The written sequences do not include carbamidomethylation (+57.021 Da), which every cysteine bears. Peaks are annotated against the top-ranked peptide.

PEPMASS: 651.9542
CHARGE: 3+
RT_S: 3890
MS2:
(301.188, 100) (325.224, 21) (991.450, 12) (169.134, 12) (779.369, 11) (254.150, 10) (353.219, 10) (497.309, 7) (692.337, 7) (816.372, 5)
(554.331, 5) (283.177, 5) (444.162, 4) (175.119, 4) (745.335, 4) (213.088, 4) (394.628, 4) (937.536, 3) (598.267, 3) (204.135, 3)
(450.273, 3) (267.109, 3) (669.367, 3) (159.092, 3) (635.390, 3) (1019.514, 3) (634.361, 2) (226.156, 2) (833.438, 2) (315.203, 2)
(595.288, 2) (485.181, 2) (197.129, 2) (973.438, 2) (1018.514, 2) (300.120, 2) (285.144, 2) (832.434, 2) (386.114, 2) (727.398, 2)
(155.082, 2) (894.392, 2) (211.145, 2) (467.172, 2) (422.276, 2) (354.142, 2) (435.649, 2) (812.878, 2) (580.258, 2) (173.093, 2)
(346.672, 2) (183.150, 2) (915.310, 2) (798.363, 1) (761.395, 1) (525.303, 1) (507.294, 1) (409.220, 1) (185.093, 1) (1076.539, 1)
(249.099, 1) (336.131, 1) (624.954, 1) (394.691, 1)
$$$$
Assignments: 175.119 y1+ +R | 409.220 y3+ +FS | 595.288 y5+ +GE | 692.337 y6+ +P | 346.672 y6++ | 779.369 y7+ +S | 894.392 y8+ +D | 991.450 y9+ +P | 267.109 b2+ +EH | 354.142 b3+ +S | 485.181 b4+ +M | 598.267 b5+ +I | 745.335 b6+ +F | 816.372 b7+ +A | 973.438 y9-H2O+ | 249.099 b2-H2O+ | 336.131 b3-H2O+ | 467.172 b4-H2O+ | 580.258 b5-H2O+ | 798.363 b7-H2O+ | 300.120 PDS internal
Best hit: EHSMIFAM[+15.9949]PDSPGEFSR - 99%
Calculated monoisotopic mass: 1952.8397 Da | Mass error: +0.6 ppm | Bond coverage: 13 of 16 | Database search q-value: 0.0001 | Organism: Chlamydomonas reinhardtii | Neutral mass: 1952.841 Da

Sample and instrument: The sample comes from Chlamydomonas reinhardtii. Digestion of the proteins employed trypsin. Data were collected on Orbitrap Exploris 480.